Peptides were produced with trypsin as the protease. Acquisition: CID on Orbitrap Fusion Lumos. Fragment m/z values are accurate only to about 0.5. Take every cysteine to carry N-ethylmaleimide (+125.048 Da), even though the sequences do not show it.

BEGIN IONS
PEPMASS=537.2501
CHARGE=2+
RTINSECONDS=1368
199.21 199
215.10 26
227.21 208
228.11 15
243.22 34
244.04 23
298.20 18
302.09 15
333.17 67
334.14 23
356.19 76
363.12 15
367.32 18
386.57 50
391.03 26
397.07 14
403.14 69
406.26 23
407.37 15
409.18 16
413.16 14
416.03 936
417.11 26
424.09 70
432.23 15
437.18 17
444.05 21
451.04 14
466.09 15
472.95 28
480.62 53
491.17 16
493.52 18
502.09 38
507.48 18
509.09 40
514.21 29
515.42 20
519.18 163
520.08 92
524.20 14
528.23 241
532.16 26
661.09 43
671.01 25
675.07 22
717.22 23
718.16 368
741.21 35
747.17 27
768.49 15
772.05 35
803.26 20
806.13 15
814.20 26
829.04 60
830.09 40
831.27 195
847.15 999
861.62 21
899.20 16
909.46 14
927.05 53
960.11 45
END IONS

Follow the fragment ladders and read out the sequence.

Precursor record: m/z 537.2501 | charge 2+ | neutral mass 1072.486 Da.

Here is the y series, read from the C-terminus and starting from water plus a proton (19.018):
y2 403.14: +384.12 = a gap that fits C(+125.05) + R (order open)
y3 532.16: +129.02 = E
y4 661.09: +128.93 = E
y5 718.16: +57.07 = G
y6 847.15: +128.99 = E
Subtract the last y ion from the whole peptide (MH+): 226.34 = a gap that fits E + P, or L/I + L/I (order open)

b-ion ladder, read starting at the N-terminus, from a single proton (1.007):
b2 227.21: +226.20 = a gap that fits E + P, or L/I + L/I (order open)
b3 356.19: +128.98 = E

These singly charged ions give only part of the sequence: <226.20>EGEE<384.12>.

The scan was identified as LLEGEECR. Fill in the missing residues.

- LL: calculated 226.168, observed 226.20
- C[Nethylmaleimide]R: calculated 384.158, observed 384.12
Total: 1072.486 Da calculated, 1072.486 Da from the precursor.

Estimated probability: 99%
Peak annotations: {"199.21": "a2", "227.21": "b2", "356.19": "b3", "403.14": "y2", "424.09": "y6^2", "480.62": "y7^2", "528.23": "parent-18^2", "532.16": "y3", "661.09": "y4", "718.16": "y5", "847.15": "y6"}